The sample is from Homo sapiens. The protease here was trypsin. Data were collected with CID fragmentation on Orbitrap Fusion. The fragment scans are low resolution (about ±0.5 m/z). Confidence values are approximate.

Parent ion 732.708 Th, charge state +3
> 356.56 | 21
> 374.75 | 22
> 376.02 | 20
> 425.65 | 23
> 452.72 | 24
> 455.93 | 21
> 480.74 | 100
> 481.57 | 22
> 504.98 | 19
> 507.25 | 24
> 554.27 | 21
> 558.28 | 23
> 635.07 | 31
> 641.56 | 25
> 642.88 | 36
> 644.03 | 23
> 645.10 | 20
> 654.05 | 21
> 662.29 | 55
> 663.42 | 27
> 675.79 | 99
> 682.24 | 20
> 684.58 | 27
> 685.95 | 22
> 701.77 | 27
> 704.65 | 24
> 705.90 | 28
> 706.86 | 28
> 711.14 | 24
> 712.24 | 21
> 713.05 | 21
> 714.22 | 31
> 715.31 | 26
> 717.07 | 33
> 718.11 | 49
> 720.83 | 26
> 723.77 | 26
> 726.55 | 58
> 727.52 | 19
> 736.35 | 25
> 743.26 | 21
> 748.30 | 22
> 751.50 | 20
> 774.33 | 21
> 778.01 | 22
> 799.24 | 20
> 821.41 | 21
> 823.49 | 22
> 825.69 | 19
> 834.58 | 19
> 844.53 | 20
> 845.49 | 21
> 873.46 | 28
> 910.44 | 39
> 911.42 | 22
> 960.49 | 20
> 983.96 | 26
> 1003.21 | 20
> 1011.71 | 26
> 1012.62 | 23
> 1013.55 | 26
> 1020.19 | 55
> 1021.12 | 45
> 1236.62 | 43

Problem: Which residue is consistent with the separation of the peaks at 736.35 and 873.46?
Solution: The spacing of 137.11 matches histidine (H), whose residue mass is 137.06.

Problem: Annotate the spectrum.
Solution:
b7++	480.74
b10++	662.29
y8	1236.62
y3	635.07
y5	873.46
y4	736.35
y2	507.25
b5	748.30
b5++	374.75
b6 or b13++	845.49
b7	960.49

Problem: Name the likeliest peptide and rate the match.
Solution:
  [+229.1629]-SSTSRPDAYEHTQMK[+229.1629] (prob. 99%)

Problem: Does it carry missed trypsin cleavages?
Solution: Zero.

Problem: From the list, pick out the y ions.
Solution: y2, y3, y4, y5 and y8.

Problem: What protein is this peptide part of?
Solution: B-cell receptor-associated protein 29 (BCAP29, Q9UHQ4), residues 82 to 96.

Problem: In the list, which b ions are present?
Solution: b5, b7 and b10.